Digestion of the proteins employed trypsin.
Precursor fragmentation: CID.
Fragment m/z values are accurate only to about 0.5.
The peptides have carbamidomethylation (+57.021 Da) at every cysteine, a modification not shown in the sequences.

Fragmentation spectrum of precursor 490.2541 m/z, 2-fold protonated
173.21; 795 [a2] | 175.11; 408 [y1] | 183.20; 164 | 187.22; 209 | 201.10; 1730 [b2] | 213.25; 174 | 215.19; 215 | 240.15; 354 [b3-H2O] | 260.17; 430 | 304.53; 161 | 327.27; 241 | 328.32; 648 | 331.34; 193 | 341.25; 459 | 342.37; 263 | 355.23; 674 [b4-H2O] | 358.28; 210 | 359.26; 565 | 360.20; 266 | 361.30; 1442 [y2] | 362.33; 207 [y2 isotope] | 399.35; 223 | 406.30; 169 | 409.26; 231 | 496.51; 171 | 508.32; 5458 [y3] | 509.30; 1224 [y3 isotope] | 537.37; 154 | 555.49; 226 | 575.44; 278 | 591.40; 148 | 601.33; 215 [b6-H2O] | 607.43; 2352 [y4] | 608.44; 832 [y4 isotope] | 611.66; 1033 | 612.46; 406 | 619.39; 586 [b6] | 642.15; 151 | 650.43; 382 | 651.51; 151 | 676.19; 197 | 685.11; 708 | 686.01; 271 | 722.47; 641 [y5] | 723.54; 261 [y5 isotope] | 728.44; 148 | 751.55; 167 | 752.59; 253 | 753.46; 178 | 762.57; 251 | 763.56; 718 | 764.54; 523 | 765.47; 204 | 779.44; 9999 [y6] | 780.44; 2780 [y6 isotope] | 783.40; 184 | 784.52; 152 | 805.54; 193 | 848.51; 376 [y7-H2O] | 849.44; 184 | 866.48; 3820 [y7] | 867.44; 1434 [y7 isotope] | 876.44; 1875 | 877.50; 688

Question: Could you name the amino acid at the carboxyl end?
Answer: Arginine, written R.

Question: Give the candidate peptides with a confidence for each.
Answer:
- LSGDVFWR, probability 99%

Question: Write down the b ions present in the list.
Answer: b2 and b6.

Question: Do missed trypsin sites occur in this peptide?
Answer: There are none.

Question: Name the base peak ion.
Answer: The peak at m/z 779.44 belongs to y6, i.e. the last 6 residues (GDVFWR), charge 1+.

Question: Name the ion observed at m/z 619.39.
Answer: You are looking at b6 at m/z 619.39, which corresponds to the first 6 residues (LSGDVF), charge 1+.